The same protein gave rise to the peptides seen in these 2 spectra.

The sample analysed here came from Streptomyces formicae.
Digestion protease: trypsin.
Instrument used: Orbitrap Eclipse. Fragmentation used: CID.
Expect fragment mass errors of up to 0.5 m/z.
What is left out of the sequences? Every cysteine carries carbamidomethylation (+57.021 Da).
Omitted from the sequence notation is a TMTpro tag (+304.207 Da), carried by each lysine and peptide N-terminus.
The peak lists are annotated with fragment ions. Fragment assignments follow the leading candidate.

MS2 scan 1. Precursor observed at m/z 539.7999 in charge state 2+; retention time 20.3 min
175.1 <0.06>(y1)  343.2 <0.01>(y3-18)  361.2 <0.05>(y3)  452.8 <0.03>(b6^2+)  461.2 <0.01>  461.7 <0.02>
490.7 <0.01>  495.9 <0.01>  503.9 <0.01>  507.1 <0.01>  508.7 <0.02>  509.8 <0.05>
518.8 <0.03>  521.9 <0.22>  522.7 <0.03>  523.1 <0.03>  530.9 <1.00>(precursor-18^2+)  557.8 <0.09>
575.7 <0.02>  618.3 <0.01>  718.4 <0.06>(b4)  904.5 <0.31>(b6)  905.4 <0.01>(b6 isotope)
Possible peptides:
#1 RGAEADR (prob. 98%)

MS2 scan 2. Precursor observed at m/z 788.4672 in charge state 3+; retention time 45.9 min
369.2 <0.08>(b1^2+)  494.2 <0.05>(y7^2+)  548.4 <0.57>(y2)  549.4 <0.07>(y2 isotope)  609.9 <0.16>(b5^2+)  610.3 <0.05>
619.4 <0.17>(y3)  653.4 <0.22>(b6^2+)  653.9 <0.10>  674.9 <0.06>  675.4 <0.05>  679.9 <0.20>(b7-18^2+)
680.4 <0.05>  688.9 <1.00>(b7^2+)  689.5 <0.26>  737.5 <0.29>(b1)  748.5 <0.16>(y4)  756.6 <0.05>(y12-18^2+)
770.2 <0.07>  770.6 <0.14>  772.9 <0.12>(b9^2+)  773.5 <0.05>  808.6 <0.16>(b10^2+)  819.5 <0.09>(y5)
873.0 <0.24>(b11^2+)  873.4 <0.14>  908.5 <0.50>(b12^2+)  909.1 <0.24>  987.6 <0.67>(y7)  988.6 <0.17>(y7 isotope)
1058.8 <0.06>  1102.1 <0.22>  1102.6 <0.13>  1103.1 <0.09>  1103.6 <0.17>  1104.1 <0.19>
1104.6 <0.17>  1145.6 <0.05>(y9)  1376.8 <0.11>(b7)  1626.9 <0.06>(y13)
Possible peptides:
#1 KPQQQSAPAAEAPK (prob. 99%)

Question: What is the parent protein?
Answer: Small ribosomal subunit protein uS3 (rpsC, A0A291QDP0).

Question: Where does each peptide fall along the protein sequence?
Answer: RGAEADR (79-85), KPQQQSAPAAEAPK (249-262).

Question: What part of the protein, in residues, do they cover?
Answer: Coverage = 21/280 residues = 8%.